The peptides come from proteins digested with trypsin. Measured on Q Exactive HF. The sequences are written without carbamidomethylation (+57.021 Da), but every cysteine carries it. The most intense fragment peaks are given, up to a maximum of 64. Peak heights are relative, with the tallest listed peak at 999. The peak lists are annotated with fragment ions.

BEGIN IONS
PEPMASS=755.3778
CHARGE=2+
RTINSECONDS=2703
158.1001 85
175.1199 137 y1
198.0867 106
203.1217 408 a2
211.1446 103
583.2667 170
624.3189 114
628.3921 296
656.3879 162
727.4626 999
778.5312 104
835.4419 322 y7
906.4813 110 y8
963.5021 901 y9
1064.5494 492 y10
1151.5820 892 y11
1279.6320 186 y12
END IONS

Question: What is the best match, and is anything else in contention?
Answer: {"MVQSTGAANAQYLR": "99%"}

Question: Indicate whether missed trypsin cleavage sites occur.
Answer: The peptide contains none.